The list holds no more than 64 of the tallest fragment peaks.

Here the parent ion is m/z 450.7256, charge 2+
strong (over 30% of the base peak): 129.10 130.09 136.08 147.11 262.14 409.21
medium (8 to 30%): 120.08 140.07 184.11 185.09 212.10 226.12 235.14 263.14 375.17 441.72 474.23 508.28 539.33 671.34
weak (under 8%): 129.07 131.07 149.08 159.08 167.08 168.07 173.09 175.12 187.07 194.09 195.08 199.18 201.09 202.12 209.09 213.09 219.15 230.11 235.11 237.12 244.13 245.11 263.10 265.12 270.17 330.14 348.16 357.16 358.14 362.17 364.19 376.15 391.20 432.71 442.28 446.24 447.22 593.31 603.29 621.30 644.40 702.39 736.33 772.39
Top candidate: QTYVFDK (prob. 0.99)
Modifications: none
Formula: C42H61N9O13
Monoisotopic mass: 899.4389 Da
Intensity explained: 76%
Cleavages seen: 6 of 6
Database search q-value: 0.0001
Source protein: thioredoxin-dependent peroxiredoxin (AXG93_4368s2330, A0A176VZF9)
Taxon: Marchantia polymorpha
Order taken from the database: none
Assignments: {"imm Y": 136.08, "y3": 409.21, "y1": 147.11, "y2": 262.14, "y1-H2O": 129.10, "y1-NH3": 130.09, "y4": 508.28, "imm F": 120.08, "b4-H2O": 474.23, "int(YV-CO)": 235.14, "b2-H2O": 212.10, "y5": 671.34, "p-H2O^2": 441.72, "b3-H2O": 375.17, "int(YV)": 263.14, "b6-H2O": 736.33, "int(TY-CO)": 237.12, "int(TY)": 265.12, "y2-H2O": 244.13, "y6": 772.39, "a2": 202.12, "int(FD)": 263.10, "b2": 230.11, "y3-H2O": 391.20, "b5-H2O": 621.30, "y2-NH3": 245.11, "b2-NH3": 213.09, "int(VFD)": 362.17, "b3-NH3": 376.15, "int(FD-CO)": 235.11, "int(TYV)": 364.19}

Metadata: Sample species: Marchantia polymorpha. The peptides result from digestion with trypsin. Spectra from Orbitrap Exploris 480, fragmentation method HCD.